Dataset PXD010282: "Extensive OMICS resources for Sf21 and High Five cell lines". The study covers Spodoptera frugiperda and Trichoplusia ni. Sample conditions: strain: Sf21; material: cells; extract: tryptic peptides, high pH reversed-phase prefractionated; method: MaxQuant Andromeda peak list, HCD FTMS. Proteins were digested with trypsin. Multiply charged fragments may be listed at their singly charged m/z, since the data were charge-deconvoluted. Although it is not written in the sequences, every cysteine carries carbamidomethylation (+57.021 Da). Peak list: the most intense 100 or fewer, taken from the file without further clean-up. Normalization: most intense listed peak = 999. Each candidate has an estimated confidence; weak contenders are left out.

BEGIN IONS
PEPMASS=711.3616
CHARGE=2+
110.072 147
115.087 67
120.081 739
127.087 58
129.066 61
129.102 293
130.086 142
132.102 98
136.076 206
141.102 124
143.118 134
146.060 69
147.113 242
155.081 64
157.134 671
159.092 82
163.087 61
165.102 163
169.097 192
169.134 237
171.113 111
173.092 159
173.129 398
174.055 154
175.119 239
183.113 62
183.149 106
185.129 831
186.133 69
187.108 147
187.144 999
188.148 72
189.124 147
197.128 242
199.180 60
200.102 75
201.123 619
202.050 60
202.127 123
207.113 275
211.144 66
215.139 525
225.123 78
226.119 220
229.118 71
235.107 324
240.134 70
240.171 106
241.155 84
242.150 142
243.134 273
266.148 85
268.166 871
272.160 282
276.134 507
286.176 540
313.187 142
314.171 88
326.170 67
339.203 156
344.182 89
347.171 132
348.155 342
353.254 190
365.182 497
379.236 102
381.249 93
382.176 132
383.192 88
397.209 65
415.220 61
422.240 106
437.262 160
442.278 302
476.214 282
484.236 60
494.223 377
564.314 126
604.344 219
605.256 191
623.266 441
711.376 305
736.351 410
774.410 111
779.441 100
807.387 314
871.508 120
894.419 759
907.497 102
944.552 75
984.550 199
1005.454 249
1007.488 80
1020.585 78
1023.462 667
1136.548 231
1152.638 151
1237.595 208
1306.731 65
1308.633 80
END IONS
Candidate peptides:
* LATLESALEEW(+31.99)K [90%]
Mods: dioxidation on W11
Theoretical neutral mass: 1420.7086 Da
Mass error: +0.1 ppm
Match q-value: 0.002
Measured neutral mass: 1420.709 Da
Order not shown by the fragments: none
Fragment matches: y1 at 147.113 | y2 at 365.182 | y3 at 494.223 | y4 at 623.266 | y5 at 736.351 | y6 at 807.387 | y7 at 894.419 | y8 at 1023.462 | y9 at 1136.548 | y10 at 1237.595 | y11 at 1308.633 | b2 at 185.129 | b3 at 286.176 | y1-18 at 129.102 | y1-17 at 130.086 | y2-18 at 347.171 | y2-17 at 348.155 | y3-18 at 476.214 | y4-18 at 605.256 | y8-18 at 1005.454 | b3-18 at 268.166 | b4-18 at 381.249 | a2 at 157.134 | SAL internal at 272.160 | ALE internal at 314.171 | TLE-18 internal at 326.170 | TLE internal at 344.182 | ATLE internal at 415.220 | immonium W at 159.092 | b2+i at 186.133